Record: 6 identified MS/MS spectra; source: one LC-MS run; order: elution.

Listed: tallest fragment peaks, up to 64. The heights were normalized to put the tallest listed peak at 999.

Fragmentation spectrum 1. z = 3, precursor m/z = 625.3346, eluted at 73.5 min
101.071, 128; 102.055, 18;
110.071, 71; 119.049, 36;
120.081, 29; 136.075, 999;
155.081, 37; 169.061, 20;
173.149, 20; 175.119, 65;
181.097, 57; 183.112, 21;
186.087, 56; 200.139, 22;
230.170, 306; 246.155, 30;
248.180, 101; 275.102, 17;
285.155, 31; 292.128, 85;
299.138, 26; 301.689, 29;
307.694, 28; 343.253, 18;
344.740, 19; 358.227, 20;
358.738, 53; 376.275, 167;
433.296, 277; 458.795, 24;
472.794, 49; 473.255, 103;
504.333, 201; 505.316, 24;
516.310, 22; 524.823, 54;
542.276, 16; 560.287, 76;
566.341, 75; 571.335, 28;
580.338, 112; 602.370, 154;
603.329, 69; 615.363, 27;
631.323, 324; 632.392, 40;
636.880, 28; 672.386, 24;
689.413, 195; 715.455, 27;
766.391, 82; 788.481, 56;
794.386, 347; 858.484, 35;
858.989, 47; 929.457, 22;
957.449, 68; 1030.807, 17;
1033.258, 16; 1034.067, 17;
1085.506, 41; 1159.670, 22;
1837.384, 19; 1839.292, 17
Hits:
- [+229.1629]-GADSAYYQVGQAGK[+229.1629] via the M+1 peak [very strong, 99%]
Calculated monoisotopic mass: 1871.9783 Da | Cleavages seen: 12 of 13 | From protein: 1-phosphatidylinositol 3-phosphate 5-kinase (Pikfyve, Q9Z1T6) | Protein positions: 1766-1779 | Organism: Mus musculus | Observed mass: 1872.982 Da (M+1 peak) | Order not shown by the fragments: G1-A2
Interpreted peaks:
376.28 y1
433.30 y2
504.33 y3
632.39 y4
689.41 y5
788.48 y6
358.23 b2
473.26 b3
560.29 b4
631.32 b5
794.39 b6
957.45 b7
1085.51 b8
615.36 y4-NH3
672.39 y5-NH3
542.28 b4-H2O
603.33 a5
766.39 a6
929.46 a7
186.09 internal GQ
285.16 internal QVG
292.13 internal YQ
101.07 Q immonium
136.08 Y immonium
230.17 intact tag

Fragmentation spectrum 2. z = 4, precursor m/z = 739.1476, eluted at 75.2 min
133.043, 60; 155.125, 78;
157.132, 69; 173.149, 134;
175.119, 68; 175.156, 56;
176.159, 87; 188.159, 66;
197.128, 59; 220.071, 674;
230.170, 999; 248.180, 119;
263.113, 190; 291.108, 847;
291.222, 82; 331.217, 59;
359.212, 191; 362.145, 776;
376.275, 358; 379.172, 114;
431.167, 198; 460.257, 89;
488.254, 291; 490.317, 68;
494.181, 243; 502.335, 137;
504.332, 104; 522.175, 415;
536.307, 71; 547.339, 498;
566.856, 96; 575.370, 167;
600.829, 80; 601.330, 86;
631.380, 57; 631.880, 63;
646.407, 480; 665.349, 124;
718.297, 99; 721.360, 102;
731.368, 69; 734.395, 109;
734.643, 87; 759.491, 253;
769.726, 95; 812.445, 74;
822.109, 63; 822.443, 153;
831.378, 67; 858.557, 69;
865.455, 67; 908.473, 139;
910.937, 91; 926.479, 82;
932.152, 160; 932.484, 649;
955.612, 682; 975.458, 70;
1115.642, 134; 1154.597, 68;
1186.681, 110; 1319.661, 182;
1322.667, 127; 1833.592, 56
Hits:
- [+229.1629]-EEPK[+229.1629]EEEMTEEEK[+229.1629]AAQK[+229.1629] via the M+2 peak [very strong, 99%]
Calculated monoisotopic mass: 2950.5617 Da | Cleavages seen: 12 of 16 | From protein: Transcription elongation regulator 1 (Tcerg1, Q8CGF7) | Protein positions: 506-522 | Organism: Mus musculus | Observed mass: 2952.561 Da (M+2 peak) | Order not shown by the fragments: P3-E5, M8-E10
Interpreted peaks:
376.28 y1
504.33 y2
575.37 y3
646.41 y4
502.34 y5²⁺
566.86 y6²⁺
631.38 y7²⁺
822.11 y15³⁺
359.21 b1
488.25 b2
536.31 b5²⁺
600.83 b6²⁺
665.35 b7²⁺
331.22 a1
460.26 a2
734.40 p-NH3⁴⁺
230.17 intact tag
601.33 b6²⁺+i
631.88 y7²⁺+i
734.64 p-NH3⁴⁺+i
822.44 y15³⁺+i

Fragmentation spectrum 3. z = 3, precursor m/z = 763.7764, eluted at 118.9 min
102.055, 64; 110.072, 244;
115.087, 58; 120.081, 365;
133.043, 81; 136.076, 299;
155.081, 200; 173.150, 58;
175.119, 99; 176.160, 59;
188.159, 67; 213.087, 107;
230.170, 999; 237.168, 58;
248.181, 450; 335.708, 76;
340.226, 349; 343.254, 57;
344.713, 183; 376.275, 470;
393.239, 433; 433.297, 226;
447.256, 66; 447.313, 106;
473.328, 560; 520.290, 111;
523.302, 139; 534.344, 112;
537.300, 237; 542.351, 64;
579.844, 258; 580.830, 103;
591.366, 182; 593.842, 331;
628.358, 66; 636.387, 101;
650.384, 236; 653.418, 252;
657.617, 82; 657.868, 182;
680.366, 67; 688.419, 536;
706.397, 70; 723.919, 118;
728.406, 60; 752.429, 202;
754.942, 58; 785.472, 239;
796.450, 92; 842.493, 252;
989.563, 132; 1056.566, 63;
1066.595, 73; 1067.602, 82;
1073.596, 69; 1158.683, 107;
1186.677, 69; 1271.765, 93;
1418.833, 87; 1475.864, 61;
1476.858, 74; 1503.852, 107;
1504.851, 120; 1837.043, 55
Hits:
- [+229.1629]-GTTRPAPYIIFGPPGTGK[+229.1629] via the M+1 peak [very strong, 99%]
Calculated monoisotopic mass: 2287.3094 Da | Cleavages seen: 10 of 17 | From protein: Putative helicase MOV-10 (Mov10, P23249) | Protein positions: 514-531 | Organism: Mus musculus | Observed mass: 2288.307 Da (M+1 peak) | Order not shown by the fragments: G1-Y8
Interpreted peaks:
376.28 y1
433.30 y2
534.34 y3
591.37 y4
688.42 y5
344.71 y5²⁺
785.47 y6
393.24 y6²⁺
842.49 y7
989.56 y8
1073.60 b8
537.30 b8²⁺
1186.68 b9
593.84 b9²⁺
650.38 b10²⁺
723.92 b11²⁺
1503.85 b12
752.43 b12²⁺
335.71 y5-H2O²⁺
628.36 b4-NH3
796.45 b6-NH3
447.26 b7-NH3²⁺
1056.57 b8-NH3
1158.68 a9
1475.86 a12
155.08 internal GP
120.08 F immonium
136.08 Y immonium
230.17 intact tag
1476.86 a12+i
1504.85 b12+i

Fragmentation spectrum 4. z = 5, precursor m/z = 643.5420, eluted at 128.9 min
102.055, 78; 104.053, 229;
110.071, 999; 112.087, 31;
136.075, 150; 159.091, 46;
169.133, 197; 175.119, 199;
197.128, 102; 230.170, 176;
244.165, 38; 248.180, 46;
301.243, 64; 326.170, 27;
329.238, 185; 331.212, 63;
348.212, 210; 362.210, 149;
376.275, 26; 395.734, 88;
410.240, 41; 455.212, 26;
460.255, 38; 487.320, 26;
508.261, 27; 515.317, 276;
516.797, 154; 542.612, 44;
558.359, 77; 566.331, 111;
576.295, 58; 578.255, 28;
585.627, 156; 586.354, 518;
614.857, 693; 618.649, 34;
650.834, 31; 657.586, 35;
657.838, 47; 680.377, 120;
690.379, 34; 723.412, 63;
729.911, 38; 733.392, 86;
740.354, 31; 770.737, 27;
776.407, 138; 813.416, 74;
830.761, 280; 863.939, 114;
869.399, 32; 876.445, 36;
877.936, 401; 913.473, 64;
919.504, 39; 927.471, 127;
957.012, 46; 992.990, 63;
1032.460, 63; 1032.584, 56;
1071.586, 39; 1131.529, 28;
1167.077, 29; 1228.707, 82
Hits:
- [+229.1629]-VWAHYEERPVEEVMPVLEEK[+229.1629]ER via the M+1 peak [very strong, 99%]
Calculated monoisotopic mass: 3211.6742 Da | Cleavages seen: 18 of 21 | From protein: Staphylococcal nuclease domain-containing protein 1 (Snd1, Q78PY7) | Protein positions: 657-678 | Organism: Mus musculus | Observed mass: 3212.674 Da (M+1 peak) | Order not shown by the fragments: P9-E11, K20-E21
Interpreted peaks:
175.12 y1
331.21 y3²⁺
395.73 y4²⁺
919.50 y5
460.26 y5²⁺
1032.58 y6
516.80 y6²⁺
566.33 y7²⁺
1228.71 y8
614.86 y8²⁺
410.24 y8³⁺
680.38 y9²⁺
729.91 y10²⁺
957.01 y14²⁺
690.38 y15³⁺
733.39 y16³⁺
776.41 y17³⁺
830.76 y18³⁺
876.45 y19³⁺
329.24 b1
515.32 b2
586.35 b3
723.41 b4
362.21 b4²⁺
508.26 b6²⁺
650.83 b8²⁺
813.42 b11²⁺
542.61 b11³⁺
877.94 b12²⁺
585.63 b12³⁺
927.47 b13²⁺
618.65 b13³⁺
992.99 b14²⁺
301.24 a1
487.32 a2
558.36 a3
169.13 internal PV-CO
197.13 internal PV
326.17 internal PVE
455.21 internal PVEE
578.26 internal YEER
102.06 E immonium
104.05 M immonium
110.07 H immonium
112.09 R-NH3 immonium
136.08 Y immonium
159.09 W immonium
230.17 intact tag

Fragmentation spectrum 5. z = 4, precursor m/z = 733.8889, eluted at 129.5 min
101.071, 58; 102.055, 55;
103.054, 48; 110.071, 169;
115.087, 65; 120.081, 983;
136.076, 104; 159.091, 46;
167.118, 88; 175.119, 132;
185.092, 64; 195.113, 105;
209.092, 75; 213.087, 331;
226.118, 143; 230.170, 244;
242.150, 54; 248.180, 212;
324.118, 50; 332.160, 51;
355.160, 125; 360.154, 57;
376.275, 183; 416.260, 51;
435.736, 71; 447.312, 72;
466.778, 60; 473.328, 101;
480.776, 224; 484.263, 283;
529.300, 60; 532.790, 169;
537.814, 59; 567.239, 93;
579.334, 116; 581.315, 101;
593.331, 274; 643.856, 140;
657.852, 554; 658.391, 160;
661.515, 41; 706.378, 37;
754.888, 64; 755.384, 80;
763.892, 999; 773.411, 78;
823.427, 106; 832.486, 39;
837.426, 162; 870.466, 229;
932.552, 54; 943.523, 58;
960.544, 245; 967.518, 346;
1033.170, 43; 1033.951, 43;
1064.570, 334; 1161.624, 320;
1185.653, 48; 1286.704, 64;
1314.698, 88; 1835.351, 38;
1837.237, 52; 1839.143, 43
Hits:
- [+229.1629]-VREAFQPQEPDFPPPPPDLEQLR via the M+1 peak [very strong, 99%]
Calculated monoisotopic mass: 2930.5129 Da | Cleavages seen: 16 of 22 | From protein: Vinculin (Vcl, Q64727) | Protein positions: 831-853 | Organism: Mus musculus | Observed mass: 2931.526 Da (M+1 peak) | Order not shown by the fragments: V1-F5, L19-E20, Q21-L22
Interpreted peaks:
175.12 y1
416.26 y3
658.39 y5
773.41 y6
870.47 y7
435.74 y7²⁺
967.52 y8
484.26 y8²⁺
1064.57 y9
532.79 y9²⁺
1161.62 y10
581.32 y10²⁺
832.49 b5
960.54 b6
480.78 b6²⁺
529.30 b7²⁺
1185.65 b8
593.33 b8²⁺
1314.70 b9
657.85 b9²⁺
706.38 b10²⁺
763.89 b11²⁺
837.43 b12²⁺
943.52 b6-NH3
754.89 b11-H2O²⁺
755.38 b11-NH3²⁺
932.55 a6
1286.70 a9
167.12 internal PP-CO
185.09 internal PD-CO
195.11 internal PP
213.09 internal PD
226.12 internal QP
242.15 internal QL
355.16 internal PQE
360.15 internal PDF
567.24 internal PQEPD
101.07 Q immonium
102.06 E immonium
120.08 F immonium
230.17 intact tag

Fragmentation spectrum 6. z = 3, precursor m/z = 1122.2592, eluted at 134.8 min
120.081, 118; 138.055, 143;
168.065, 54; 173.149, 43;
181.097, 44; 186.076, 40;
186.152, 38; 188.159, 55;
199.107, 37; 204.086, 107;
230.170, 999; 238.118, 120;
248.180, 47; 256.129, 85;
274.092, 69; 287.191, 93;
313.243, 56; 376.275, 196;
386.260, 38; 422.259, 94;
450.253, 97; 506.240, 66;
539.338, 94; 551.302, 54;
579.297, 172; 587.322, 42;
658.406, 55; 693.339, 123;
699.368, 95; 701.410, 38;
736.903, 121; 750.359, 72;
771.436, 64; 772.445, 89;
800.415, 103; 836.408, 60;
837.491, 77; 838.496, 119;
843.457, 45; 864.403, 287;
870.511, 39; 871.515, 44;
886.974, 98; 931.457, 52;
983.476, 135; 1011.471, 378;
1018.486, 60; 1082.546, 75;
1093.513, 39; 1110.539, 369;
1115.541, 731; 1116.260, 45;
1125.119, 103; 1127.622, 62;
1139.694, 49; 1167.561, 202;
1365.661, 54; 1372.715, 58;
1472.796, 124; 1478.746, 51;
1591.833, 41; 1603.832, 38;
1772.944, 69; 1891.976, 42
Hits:
- [+229.1629]-GYENGNFVGPTIISNVK[+229.1629]PSMTC[+57.0215]YK[+229.1629] via the M+1 peak [very strong, 99%]
Calculated monoisotopic mass: 3362.7612 Da | Cleavages seen: 21 of 23 | From protein: Methylmalonate-semialdehyde/malonate-semialdehyde dehydrogenase [acylating], mitochondrial (Aldh6a1, Q9EQ20) | Protein positions: 392-415 | Organism: Mus musculus | Observed mass: 3363.756 Da (M+1 peak) | Order not shown by the fragments: P10-T11, N15-V16
Interpreted peaks:
376.28 y1
539.34 y2
699.37 y3
800.42 y4
931.46 y5
1018.49 y6
1115.54 y7
1472.80 y8
736.90 y8²⁺
843.46 y10²⁺
1772.94 y11
886.97 y11²⁺
1127.62 y16²⁺
287.19 b1
450.25 b2
579.30 b3
693.34 b4
750.36 b5
864.40 b6
1011.47 b7
1110.54 b8
1167.56 b9
1365.66 b11
1478.75 b12
1591.83 b13
1891.98 b16
1125.12 b17²⁺
1093.51 b8-NH3
422.26 a2
551.30 a3
836.41 a6
983.48 a7
1082.55 a8
1116.26 p-NH3³⁺
181.10 internal PT-H2O
199.11 internal PT
238.12 internal GPT-H2O
256.13 internal GPT
658.41 internal SNVK[+229.1629]
120.08 F immonium
230.17 intact tag

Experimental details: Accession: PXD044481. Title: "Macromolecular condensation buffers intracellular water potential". The biological material was derived from Mus musculus. The sample: material: primary lung fibroblasts; tmt channels: control, hypoosmotic, hyperosmotic, low temperature, high temperature (duplicates) mixed in one run. The protein sample was treated with trypsin for digestion. Run on Q Exactive, fragmented with HCD.